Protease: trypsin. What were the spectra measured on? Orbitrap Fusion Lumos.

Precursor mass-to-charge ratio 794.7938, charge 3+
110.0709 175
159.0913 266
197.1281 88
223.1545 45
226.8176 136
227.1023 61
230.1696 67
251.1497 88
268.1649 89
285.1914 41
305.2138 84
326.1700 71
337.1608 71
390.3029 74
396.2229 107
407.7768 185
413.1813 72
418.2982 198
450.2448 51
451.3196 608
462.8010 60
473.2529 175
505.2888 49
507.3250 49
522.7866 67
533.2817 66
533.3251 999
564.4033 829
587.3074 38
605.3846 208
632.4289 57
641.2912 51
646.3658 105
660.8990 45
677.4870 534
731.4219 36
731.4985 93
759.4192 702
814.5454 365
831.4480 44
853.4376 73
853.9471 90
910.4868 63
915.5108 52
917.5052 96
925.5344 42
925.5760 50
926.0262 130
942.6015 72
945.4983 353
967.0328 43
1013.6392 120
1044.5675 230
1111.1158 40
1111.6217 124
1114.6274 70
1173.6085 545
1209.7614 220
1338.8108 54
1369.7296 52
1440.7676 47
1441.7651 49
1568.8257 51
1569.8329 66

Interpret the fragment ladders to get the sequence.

The 3+ precursor at m/z 794.7938 corresponds to a neutral mass of 2381.360 Da.

y series read C-terminus first; origin at water plus a proton (19.018):
y1 451.3196: +432.3018 = K(+304.21)
y2 564.4033: +113.0837 = L/I
y3 677.4870: +113.0837 = L/I
y4 814.5454: +137.0584 = H
y5 942.6015: +128.0561 = Q
y6 1013.6392: +71.0377 = A
y8 1209.7614: +196.1222 = possibly P + V (order not shown)
y9 1338.8108: +129.0494 = E
Last y ion to MH+: 1043.56 = an unassigned stretch

The b series goes from the N-terminus, and its starting value is a proton (1.007):
b1 418.2982: +417.2909 = L/I with the terminal +304.21
b2 533.3251: +115.0269 = D
b4 759.4192: +226.0941 = possibly E + P (order not shown)
b5 945.4983: +186.0791 = W
b6 1044.5675: +99.0692 = V
b7 1173.6085: +129.0410 = E
b9 1369.7296: +196.1211 = possibly P + V (order not shown)
b10 1440.7676: +71.0380 = A
b11 1568.8257: +128.0581 = Q

That gives (+304.21)-LD[gap 226.0941]WVE[gap 196.1211]AQHLLK(+304.21); these steps do not settle the rest. Each L may be isoleucine.

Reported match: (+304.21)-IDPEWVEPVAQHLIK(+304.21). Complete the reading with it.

226.0941: PE, 226.095 by calculation
196.1211: PV, 196.121 by calculation
Whole peptide: calculated 2381.360 Da, measured 2381.360.

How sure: 99%
Peak assignments:
110.0709  imm. H
159.0913  imm. W
197.1281  int PV
223.1545  int HL-CO
227.1023  int PE
251.1497  int HL
268.1649  int PVA
305.2138  intact tag
326.1700  int VEP
337.1608  int AQH
390.3029  a_1
396.2229  int PVAQ
407.7768  y_4 2+
413.1813  int PEW
418.2982  b_1
450.2448  int AQHL
451.3196  y_1
507.3250  y_6 2+
533.2817  int PVAQH
533.3251  b_2
564.4033  y_2
605.3846  y_8 2+
641.2912  int PEWVE
646.3658  int PVAQHL
660.8990  y_9-H2O 2+
677.4870  y_3
731.4219  a_4
759.4192  b_4
814.5454  y_4
853.4376  b_12 2+
917.5052  a_5
925.5344  y_13 2+
925.5760  y_5-NH3
942.6015  y_5
945.4983  b_5
1013.6392  y_6
1044.5675  b_6
1173.6085  b_7
1209.7614  y_8
1338.8108  y_9
1369.7296  b_9
1440.7676  b_10
1441.7651  b_10 isotope
1568.8257  b_11
1569.8329  b_11 isotope